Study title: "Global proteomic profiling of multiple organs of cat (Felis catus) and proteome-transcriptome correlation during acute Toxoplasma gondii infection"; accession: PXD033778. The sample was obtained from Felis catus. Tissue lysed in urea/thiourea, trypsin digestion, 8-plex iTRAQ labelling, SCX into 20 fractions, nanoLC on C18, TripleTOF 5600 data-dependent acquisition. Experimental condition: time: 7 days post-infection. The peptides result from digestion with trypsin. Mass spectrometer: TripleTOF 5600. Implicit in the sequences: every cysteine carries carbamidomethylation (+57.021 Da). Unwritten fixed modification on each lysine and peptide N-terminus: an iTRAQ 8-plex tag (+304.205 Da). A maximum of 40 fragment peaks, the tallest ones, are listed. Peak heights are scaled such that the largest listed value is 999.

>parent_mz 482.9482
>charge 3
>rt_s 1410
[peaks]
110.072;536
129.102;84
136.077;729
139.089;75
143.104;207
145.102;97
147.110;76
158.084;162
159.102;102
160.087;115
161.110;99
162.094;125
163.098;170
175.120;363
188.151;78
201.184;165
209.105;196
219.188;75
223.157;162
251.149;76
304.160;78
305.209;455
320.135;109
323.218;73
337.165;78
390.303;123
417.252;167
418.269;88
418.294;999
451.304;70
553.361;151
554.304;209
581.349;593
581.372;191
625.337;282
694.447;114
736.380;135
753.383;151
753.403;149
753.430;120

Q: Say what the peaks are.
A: 175.120 is y1 +R, 304.160 is y2 +E, 417.252 is y3 +I, 554.304 is y4 +H, 625.337 is y5 +A, 753.403 is y6 +Q, 418.294 is b1 +I, 581.349 is b2 +Y, 694.447 is b3 +I, 736.380 is y6-NH3, 390.303 is a1, 553.361 is a2, 209.105 is int(AH), 251.149 is int(HI), 110.072 is imm H, 136.077 is imm Y, 305.209 is intact tag

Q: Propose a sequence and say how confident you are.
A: IYIQAHIER
Estimated confidence: 99%

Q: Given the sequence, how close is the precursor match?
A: The deviation from the calculated m/z of 482.9505 is -4.8 ppm.

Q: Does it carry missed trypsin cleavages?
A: None present.

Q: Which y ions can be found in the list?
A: y1, y2, y3, y4, y5 and y6.

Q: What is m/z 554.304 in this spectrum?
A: The peak at m/z 554.304 is assigned to y4, which represents the last 4 residues (HIER), charge 1+.